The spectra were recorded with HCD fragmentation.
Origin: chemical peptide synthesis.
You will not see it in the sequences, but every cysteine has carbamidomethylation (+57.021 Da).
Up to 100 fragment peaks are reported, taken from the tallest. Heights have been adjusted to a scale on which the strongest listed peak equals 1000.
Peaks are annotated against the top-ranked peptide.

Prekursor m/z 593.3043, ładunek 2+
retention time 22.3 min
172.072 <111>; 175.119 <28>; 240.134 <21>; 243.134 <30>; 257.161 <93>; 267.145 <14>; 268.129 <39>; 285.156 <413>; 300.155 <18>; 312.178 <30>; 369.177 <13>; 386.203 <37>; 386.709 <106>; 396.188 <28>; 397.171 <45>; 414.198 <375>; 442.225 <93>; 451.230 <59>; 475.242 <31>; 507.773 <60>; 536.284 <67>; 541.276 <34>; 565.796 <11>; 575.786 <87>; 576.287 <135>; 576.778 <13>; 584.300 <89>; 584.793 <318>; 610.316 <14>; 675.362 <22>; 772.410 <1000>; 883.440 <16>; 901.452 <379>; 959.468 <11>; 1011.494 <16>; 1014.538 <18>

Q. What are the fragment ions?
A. y1 at 175.119, y2 at 312.178, y3 at 475.242, y4 at 576.287, y5 at 675.362, y6 at 772.410, y6 2+ at 386.709, y7 at 901.452, y7 2+ at 451.230, y8 at 1014.538, y8 2+ at 507.773, y9 2+ at 536.284, b2 at 172.072, b3 at 285.156, b4 at 414.198, b6 at 610.316, b9 at 1011.494, y7-H2O at 883.440, y7-H2O 2+ at 442.225, b3-H2O at 267.145, b3-NH3 at 268.129, b4-H2O at 396.188, b4-NH3 at 397.171, a3 at 257.161, a4 at 386.203, parent-H2O 2+ at 584.300, parent-NH3 2+ at 584.793, int(LE) at 243.134, int(GLE) at 300.155

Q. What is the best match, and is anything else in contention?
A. NGLEPVTYHR (confidence 99%)

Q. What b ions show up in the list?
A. b2, b3, b4, b6 and b9.

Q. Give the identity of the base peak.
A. That's y6 at m/z 772.410, in other words the last 6 residues (PVTYHR), charge 1+.

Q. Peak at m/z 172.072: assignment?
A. m/z 172.072 is b2: the first 2 residues (NG), charge 1+.

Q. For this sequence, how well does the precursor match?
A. From the calculated m/z, 593.3042, an error of +0.2 ppm follows.